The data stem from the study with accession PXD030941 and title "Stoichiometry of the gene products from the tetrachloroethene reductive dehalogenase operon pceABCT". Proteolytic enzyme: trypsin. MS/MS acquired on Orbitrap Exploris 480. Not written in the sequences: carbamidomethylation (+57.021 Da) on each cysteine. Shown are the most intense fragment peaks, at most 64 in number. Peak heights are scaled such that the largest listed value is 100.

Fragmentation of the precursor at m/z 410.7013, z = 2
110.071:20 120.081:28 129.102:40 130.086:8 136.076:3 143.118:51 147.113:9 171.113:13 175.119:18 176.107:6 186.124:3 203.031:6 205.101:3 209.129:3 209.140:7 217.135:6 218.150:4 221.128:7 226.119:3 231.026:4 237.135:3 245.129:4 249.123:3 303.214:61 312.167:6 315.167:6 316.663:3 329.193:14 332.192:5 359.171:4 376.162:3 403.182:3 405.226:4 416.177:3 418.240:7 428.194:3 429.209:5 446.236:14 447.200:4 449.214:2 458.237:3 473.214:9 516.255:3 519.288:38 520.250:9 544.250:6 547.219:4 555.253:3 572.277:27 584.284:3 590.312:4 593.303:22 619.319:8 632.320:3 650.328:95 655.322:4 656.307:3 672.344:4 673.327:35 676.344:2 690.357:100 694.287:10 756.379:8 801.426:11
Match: FTNEPGR
ID confidence: almost certain
Alternatives: none in contention
Molecular formula: C35H53N11O12 | Precursor mass error: +0.6 ppm | Backbone bonds with an ion: 5 of 6 | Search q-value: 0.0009 | Measured neutral mass: 819.388 Da | Termini: one end was not made by the enzyme | Residues the ladder does not order: P5-G6
Marked peaks: y1 (175.119), y3 (329.193), y4 (458.237), y5 (572.277), y6 (673.327), b2 (249.123), y3-NH3 (312.167), y5-NH3 (555.253), y6-H2O (655.322), a2 (221.128), imm F (120.081)